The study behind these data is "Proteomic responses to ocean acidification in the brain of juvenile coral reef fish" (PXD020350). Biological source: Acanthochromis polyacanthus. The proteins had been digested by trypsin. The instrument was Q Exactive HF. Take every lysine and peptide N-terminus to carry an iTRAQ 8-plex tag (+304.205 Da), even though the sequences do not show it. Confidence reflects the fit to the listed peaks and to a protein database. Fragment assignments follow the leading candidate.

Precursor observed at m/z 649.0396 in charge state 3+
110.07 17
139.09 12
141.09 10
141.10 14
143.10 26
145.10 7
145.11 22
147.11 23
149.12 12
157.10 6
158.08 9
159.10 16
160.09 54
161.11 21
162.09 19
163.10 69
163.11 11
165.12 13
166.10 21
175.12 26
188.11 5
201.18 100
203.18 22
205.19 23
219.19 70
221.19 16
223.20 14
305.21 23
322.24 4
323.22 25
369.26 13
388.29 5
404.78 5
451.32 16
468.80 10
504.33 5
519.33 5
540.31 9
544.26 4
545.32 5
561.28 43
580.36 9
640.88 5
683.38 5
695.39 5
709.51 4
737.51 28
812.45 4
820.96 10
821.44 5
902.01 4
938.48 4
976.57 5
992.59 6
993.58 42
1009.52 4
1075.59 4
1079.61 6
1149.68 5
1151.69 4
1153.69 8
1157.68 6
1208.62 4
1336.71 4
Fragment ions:
| m/z | ion |
|---|---|
| 451.32 | y1 |
| 580.36 | y2 |
| 695.39 | y3 |
| 938.48 | y5 |
| 1009.52 | y6 |
| 1208.62 | y8 |
| 737.51 | b1 |
| 369.26 | b1 2+ |
| 404.78 | b2 2+ |
| 468.80 | b3 2+ |
| 504.33 | b4 2+ |
| 683.38 | b7 2+ |
| 709.51 | a1 |
| 305.21 | intact tag |
Rank 1: KAQANEDEK
ID confidence: 90%
Modified residues: only the fixed ones
Calculated mass: 1944.1044 Da
Precursor mass error: -3.8 ppm
Intensity explained: 13%
Backbone bonds with an ion: 7 of 8
Precursor neutral mass: 1944.097 Da
Stretches of unproven order: N5-E6